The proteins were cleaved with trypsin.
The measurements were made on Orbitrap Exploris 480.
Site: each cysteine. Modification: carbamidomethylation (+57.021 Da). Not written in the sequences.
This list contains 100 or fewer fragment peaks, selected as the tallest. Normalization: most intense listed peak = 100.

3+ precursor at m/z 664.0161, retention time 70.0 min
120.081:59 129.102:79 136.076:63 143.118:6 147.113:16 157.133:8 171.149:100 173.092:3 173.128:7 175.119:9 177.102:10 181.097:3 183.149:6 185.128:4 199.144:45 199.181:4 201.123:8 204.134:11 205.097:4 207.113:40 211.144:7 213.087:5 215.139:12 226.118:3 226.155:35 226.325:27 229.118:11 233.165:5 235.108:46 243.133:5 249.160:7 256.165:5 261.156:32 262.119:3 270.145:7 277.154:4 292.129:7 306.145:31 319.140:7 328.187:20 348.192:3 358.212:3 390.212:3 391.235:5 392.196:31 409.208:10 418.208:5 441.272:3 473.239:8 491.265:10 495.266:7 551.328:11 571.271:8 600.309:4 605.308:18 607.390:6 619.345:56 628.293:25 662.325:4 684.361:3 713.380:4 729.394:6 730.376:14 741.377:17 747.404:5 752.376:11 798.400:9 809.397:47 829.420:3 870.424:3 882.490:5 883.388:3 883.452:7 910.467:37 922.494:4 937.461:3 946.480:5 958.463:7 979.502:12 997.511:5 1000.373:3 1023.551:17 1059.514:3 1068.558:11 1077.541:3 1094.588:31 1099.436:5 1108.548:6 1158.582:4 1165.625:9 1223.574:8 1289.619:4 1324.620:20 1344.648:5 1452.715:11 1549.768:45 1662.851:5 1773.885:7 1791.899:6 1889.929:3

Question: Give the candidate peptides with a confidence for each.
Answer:
#1 VVELPKTDEGLGFNVMGGK (confidence 0.99)

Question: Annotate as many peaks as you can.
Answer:
171.149  a2
129.102  y1-18
120.081  Imm-F
809.397  y8
1549.768  y15
199.144  b2
226.155  int PK
261.156  y3
392.196  y4
628.293  int PKTDEG
1324.620  y13
328.187  b3
605.308  y6
147.113  y1
215.139  int EL-28
979.502  y10
752.376  y7
1068.558  b10
204.134  y2
229.118  int VE
1452.715  y14
491.265  y5
177.102  int GF-28
571.271  int PKTDE
201.123  int VE-28
1223.574  y12
211.144  int LP
319.140  int GFN
1773.885  y17-18
183.149  int LP-28
1108.548  y11
1791.899  y17
882.490  b8
1662.851  y16
418.208  int GFNV
243.133  int EL
205.097  int GF
262.119  int FN
684.361  b13-18(2+)
441.272  b4
Apparently also in the isolation window: YAALYQPLFDK (2+, m/z 664.85): b2 235.108, b3 306.145, y3 409.208, y5 619.345, y6 747.404, y7 910.467, y8 1023.551, y9 1094.588, y10 1165.625